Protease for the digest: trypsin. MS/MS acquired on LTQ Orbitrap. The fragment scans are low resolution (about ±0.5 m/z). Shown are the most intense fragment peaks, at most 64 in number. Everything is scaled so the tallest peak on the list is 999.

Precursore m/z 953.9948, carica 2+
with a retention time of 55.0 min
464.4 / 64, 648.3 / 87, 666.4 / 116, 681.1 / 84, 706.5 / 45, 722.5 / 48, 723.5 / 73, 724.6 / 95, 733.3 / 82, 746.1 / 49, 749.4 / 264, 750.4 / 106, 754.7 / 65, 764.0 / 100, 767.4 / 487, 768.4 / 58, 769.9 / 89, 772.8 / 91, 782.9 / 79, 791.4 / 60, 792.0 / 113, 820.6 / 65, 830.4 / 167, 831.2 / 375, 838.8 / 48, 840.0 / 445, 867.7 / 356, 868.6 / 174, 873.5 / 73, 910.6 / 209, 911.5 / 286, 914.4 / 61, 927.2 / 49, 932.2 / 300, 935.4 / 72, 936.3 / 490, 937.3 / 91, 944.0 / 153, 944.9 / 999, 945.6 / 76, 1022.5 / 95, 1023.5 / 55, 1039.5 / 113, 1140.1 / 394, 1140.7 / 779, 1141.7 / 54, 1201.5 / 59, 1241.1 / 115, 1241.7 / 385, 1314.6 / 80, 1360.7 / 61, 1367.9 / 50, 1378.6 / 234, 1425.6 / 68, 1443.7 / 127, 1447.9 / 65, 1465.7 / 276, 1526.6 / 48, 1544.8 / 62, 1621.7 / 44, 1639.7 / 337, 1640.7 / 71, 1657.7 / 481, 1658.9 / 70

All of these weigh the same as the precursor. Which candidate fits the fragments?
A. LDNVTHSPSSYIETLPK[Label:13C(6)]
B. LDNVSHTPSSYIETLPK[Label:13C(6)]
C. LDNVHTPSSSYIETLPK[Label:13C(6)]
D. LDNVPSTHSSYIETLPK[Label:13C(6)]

Choice B (LDNVSHTPSSYIETLPK[Label:13C(6)]). b and y ion matches: 15 for A, 18 for B, 13 for C and 13 for D.

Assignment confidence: confident
Peak identities: precursor-H2O++ at 944.9, y10 at 1140.7, b7 at 767.4, b15 at 1657.7, y15++ at 840.0, y11 at 1241.7, b15-H2O at 1639.7, y13 at 1465.7, b7-H2O at 749.4, y12 at 1378.6, b13 at 1443.7, b6 at 666.4, y13-H2O++ at 724.6, b6-H2O at 648.3, y12-H2O++ at 681.1, y13++ at 733.3, b12 at 1314.6, y14++ at 782.9, b15 isotope at 1658.9, b13-H2O at 1425.6, y13-H2O at 1447.9, y4 at 464.4, b14 at 1544.8, y12-H2O at 1360.7, b11 at 1201.5, b7 isotope at 768.4, y10 isotope at 1141.7, b14-H2O at 1526.6, b13++ at 722.5, y6 at 706.5